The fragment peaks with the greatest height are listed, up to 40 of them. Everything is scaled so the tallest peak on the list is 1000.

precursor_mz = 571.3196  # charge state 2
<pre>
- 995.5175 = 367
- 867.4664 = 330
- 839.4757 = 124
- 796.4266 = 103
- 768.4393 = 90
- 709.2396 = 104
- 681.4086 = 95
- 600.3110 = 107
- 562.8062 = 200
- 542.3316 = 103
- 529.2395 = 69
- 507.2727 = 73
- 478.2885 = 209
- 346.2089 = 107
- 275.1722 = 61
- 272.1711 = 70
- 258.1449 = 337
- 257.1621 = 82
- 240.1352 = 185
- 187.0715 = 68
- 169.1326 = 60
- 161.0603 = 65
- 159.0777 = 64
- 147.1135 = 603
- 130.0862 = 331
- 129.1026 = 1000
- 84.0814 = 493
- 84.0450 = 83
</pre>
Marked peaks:
  147.11 y1
  275.17 y2
  346.21 y3
  542.33 y5
  478.29 y8++
  187.07 b2
  600.31 b5
  796.43 b7
  867.47 b8
  995.52 b9
  129.10 y1-H2O
  130.09 y1-NH3
  257.16 y2-H2O
  258.14 y2-NH3
  681.41 y6-NH3
  159.08 a2
  768.44 a7
  839.48 a8
  562.81 precursor-NH3++
  84.05 E-H2O immonium
  84.08 K-NH3 immonium
Proposed sequence: ADEKRPVAQK
ID confidence: near certain
Formula: C48H84N16O16; Precursor error: -0.4 ppm; Explained intensity: 89%; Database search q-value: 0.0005; Source protein: Phosphatidylinositol 4-phosphate 5-kinase type-1 gamma (Pip5k1c, O70161); Protein positions: 342-351; Taxon: Mus musculus; Neutral mass: 1140.625 Da; Residues the ladder does not order: A1-D2, E3-R5, P6-V7

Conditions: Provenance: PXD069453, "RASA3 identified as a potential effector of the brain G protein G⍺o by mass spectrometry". This one is from Mus musculus. The sample: material: whole brain lysate immunoprecipitate; treatment: anti-Gαo IP, GDP; dose: 100 µM nucleotide; extract: gel plug in-gel tryptic digest. Protease for the digest: trypsin. MS instrument: Q Exactive Plus.